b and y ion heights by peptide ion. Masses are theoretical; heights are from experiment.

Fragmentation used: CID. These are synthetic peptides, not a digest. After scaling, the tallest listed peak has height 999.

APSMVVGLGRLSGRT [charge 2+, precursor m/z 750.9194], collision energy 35
256.129 20 b3
333.188 20 y3
373.717 10 y7²⁺
387.170 80 b4
420.220 40 y4
458.770 20 y9²⁺
484.771 20 b10²⁺
486.238 90 b5
508.304 30 y10²⁺
533.304 80 y5
541.313 30 b11²⁺
557.838 60 y11²⁺
584.829 40 b12²⁺
585.307 100 b6
613.340 50 b13²⁺
623.358 60 y12²⁺
642.328 70 b7
666.874 70 y13²⁺
689.405 20 y6
691.390 999 b14²⁺
715.401 90 y14²⁺
755.412 50 b8
916.532 50 y9
968.535 90 b10
1015.601 30 y10
1081.619 50 b11
1114.669 10 y11
1168.651 30 b12
1225.672 30 b13

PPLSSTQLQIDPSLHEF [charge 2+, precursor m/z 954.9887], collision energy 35
395.229 30 b4
432.188 110 y3
545.272 30 y4
583.309 20 b6
632.304 20 y5
711.367 110 b7
729.357 859 y6
807.928 250 b15²⁺
824.451 70 b8
844.384 130 y7
872.449 470 b16²⁺
906.462 50 y16²⁺
1065.594 130 b10
1085.526 40 y9
1180.621 999 b11
1198.610 40 y10
1364.706 20 b13
1427.717 10 y12
1477.790 90 b14
1514.749 10 y13
1601.781 20 y14

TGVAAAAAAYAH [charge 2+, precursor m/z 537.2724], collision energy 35
156.077 70 y1
159.076 20 b2
227.114 80 y2
258.145 260 b3
302.148 10 y6²⁺
329.182 210 b4
337.666 30 y7²⁺
373.185 40 y8²⁺
390.177 559 y3
400.219 400 b5
408.704 50 y9²⁺
458.238 120 y10²⁺
461.214 569 y4
471.256 460 b6
486.749 50 y11²⁺
532.251 60 y5
542.293 30 b7
603.289 989 y6
613.330 360 b8
674.326 999 y7
684.367 380 b9
745.363 629 y8
816.400 879 y9
847.431 80 b10
915.468 50 y10
918.468 100 b11